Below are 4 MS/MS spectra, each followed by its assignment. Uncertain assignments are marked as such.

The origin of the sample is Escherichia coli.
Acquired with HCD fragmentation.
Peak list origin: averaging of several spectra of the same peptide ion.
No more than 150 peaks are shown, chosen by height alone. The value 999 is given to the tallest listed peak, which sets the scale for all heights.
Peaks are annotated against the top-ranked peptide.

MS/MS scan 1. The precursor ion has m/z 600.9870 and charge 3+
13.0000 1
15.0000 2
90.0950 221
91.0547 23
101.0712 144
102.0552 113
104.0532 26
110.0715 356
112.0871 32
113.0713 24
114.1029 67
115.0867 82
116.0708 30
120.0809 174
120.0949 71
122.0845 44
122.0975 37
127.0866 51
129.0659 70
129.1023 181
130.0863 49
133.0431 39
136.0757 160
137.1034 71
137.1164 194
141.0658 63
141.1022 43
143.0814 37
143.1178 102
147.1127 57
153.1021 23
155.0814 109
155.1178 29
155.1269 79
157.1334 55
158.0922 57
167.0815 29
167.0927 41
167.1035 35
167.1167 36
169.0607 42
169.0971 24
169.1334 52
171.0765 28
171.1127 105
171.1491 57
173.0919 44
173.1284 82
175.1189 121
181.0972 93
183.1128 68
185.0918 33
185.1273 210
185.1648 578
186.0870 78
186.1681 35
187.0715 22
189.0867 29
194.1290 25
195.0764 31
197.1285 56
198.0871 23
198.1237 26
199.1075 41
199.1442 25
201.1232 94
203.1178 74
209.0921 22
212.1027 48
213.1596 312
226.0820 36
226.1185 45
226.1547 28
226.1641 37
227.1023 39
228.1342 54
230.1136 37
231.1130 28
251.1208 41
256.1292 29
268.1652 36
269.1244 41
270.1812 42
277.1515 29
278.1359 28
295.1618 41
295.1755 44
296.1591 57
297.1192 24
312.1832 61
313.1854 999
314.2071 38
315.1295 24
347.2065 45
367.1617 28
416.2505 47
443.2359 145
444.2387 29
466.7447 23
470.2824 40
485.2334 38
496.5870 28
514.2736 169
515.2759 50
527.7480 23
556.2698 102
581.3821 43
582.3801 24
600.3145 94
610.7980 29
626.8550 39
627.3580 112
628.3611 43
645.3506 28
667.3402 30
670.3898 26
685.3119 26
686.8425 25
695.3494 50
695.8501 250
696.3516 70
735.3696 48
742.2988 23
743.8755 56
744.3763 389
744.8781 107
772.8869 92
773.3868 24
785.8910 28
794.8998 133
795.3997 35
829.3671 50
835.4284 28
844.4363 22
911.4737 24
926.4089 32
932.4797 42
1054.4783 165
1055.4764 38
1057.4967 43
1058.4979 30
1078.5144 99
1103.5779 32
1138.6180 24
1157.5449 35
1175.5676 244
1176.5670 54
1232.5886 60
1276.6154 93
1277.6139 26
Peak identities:
185.1273  y1 +R(+10)
313.1854  y2 +Q
485.2334  y4 +GD
556.2698  y5 +A
685.3119  y6 +E
829.3671  y8 +GS
1054.4783  y10 +PQ
527.7480  y10²⁺
610.7980  y11²⁺ +R(+10)
667.3402  y12²⁺ +I
695.8501  y13²⁺ +G
744.3763  y14²⁺ +P
496.5870  y14³⁺
794.8998  y15²⁺ +T
844.4363  y16²⁺ +V
213.1596  b2 +LV
314.2071  b3 +T
167.1167  y1-H2O
295.1755  y2-H2O
296.1591  y2-NH3
686.8425  y13-H2O²⁺
735.3696  y14-H2O²⁺
785.8910  y15-H2O²⁺
835.4284  y16-H2O²⁺
185.1648  a2
256.1292  TPG internal
268.1652  PGI internal
101.0712  immonium Q
102.0552  immonium E
186.1681  a2 isotope
696.3516  y13²⁺ isotope
744.8781  y14²⁺ isotope
795.3997  y15²⁺ isotope
1055.4764  y10 isotope
Candidate: LVTPGIR(+10)PQGSEAGDQR(+10)
Match probability: 99%
Other candidates: none
Modifications: a heavy SILAC label on R7 and a heavy SILAC label on R17

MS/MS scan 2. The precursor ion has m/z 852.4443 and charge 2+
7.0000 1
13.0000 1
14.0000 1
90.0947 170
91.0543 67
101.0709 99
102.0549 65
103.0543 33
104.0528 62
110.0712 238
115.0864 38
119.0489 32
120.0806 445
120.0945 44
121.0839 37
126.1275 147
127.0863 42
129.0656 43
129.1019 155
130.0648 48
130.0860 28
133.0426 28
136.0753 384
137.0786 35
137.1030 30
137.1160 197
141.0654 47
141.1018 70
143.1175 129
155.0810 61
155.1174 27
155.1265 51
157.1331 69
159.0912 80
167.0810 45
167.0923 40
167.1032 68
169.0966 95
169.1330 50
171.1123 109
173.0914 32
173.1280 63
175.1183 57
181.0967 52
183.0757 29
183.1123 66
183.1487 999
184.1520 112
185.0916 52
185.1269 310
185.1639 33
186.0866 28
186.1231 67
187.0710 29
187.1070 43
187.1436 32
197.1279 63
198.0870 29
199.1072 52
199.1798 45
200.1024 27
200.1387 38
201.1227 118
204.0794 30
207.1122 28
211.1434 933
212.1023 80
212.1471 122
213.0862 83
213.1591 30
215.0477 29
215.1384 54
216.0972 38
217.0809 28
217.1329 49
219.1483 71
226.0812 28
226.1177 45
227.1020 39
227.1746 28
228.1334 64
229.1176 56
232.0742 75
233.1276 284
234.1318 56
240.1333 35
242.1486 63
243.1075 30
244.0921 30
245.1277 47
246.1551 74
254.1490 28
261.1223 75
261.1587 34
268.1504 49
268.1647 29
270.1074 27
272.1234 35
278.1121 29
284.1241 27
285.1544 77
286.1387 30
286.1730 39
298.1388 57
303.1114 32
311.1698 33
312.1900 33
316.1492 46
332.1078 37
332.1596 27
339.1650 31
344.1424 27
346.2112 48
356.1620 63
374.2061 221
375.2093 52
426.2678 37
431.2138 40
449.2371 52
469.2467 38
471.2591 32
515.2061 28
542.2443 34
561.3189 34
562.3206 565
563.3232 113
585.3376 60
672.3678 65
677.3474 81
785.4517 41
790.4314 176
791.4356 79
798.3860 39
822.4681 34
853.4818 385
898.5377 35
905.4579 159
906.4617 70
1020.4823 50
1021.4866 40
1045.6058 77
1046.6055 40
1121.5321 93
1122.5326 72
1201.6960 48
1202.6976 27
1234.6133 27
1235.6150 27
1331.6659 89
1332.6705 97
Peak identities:
185.1269  y1 +R(+10)
242.1486  y2 +G
585.3376  y5 +PFV
672.3678  y6 +S
785.4517  y7 +I
898.5377  y8 +L
1045.6058  y9 +F
1201.6960  y11 +GV
232.0742  b2 +AC(cam)
303.1114  b3 +A
471.2591  y4-NH3
204.0794  a2
102.0549  immonium E
120.0806  immonium F
133.0426  immonium C(cam)
121.0839  immonium F isotope
1046.6055  y9 isotope
1202.6976  y11 isotope
Candidate: AC(cam)AEAGVFLISPFVGR(+10)
Match probability: 90%
Other candidates: none
Modifications: carbamidomethylation on C2 and a heavy SILAC label on R16

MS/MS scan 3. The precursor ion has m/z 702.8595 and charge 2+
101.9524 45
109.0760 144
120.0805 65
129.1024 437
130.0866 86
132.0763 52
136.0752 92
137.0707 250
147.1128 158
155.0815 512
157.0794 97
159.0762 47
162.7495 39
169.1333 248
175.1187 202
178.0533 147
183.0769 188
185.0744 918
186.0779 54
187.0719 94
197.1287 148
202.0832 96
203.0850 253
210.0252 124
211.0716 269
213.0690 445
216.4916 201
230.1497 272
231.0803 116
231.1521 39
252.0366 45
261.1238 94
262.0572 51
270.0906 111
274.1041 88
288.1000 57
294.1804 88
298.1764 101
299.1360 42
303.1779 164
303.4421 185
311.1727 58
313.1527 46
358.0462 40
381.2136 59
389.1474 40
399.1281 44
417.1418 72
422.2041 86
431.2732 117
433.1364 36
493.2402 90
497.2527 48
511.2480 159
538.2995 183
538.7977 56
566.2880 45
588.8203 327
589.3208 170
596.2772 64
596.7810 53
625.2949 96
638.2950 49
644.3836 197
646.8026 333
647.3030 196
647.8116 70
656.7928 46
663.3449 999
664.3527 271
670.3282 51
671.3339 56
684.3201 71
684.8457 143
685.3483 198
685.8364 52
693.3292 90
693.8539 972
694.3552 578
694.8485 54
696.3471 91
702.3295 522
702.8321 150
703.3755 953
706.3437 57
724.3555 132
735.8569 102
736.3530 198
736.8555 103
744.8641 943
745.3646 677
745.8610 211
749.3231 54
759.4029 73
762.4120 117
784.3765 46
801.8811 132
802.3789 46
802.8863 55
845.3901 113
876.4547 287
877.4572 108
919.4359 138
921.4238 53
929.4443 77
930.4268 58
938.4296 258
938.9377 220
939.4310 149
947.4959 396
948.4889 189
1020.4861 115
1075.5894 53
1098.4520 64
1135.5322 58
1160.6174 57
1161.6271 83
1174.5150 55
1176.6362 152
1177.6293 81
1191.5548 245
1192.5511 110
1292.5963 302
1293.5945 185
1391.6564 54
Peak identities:
147.1128  y1 +K
294.1804  y2 +F
381.2136  y3 +S
566.2880  y6 +GGA
663.3449  y7 +P
762.4120  y8 +V
876.4547  y9 +N
947.4959  y10 +A
1075.5894  y11 +K
538.2995  y11²⁺
1176.6362  y12 +T
588.8203  y12²⁺
129.1024  y1-H2O
130.0866  y1-NH3
211.0716  b2-H2O
511.2480  b5-H2O
625.2949  b6-H2O
724.3555  b7-H2O
693.8539  parent-H2O²⁺
311.1727  NVP internal
120.0805  immonium F
538.7977  y11²⁺ isotope
589.3208  y12²⁺ isotope
664.3527  y7 isotope
694.3552  parent-H2O²⁺ isotope
694.8485  parent-H2O²⁺ 2nd isotope
877.4572  y9 isotope
948.4889  y10 isotope
1177.6293  y12 isotope
Candidate: (ac)-ADTKANVPGGASFK
Match probability: 99%
Other candidates: none
Modifications: acetylation on the N-terminus

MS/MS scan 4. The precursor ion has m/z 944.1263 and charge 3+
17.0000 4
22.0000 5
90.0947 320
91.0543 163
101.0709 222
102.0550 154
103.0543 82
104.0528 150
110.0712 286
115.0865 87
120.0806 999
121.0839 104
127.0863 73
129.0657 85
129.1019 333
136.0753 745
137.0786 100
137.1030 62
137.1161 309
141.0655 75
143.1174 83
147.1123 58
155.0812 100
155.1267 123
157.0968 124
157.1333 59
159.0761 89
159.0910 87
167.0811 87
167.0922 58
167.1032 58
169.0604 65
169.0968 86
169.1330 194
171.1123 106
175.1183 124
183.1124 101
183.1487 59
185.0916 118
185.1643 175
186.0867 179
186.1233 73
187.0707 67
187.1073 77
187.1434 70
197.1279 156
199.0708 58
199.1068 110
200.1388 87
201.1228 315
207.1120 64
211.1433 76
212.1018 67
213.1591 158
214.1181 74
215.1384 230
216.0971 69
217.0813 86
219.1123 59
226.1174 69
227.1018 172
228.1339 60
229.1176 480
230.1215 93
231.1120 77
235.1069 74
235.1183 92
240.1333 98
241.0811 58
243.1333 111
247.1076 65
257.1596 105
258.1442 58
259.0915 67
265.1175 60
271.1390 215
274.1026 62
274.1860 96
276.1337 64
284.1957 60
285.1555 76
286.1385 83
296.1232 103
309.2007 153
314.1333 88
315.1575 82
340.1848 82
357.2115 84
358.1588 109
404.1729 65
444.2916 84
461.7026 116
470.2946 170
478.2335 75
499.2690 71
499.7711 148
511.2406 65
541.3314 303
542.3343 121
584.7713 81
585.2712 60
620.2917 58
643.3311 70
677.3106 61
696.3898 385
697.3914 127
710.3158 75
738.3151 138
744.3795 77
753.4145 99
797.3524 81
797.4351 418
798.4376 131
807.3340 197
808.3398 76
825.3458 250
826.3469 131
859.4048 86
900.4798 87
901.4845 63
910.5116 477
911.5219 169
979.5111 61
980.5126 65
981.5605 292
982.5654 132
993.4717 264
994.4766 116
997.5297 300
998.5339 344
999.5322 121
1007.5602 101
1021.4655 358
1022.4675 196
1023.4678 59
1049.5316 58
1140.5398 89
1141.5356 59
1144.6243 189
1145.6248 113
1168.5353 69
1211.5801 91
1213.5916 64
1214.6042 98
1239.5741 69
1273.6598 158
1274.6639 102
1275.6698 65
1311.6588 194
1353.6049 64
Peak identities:
997.5297  y8-NH3
499.2690  y8-NH3²⁺
1144.6243  y20-NH3²⁺
102.0550  immonium E
110.0712  immonium H
120.0806  immonium F
136.0753  immonium Y
121.0839  immonium F isotope
137.0786  immonium Y isotope
998.5339  y8-NH3 isotope
999.5322  y8-NH3 2nd isotope
Candidate: DHDTGVS(gg)PVFAGGVEYAITPEIATR(gg)
Match probability: 60%
Other candidates: none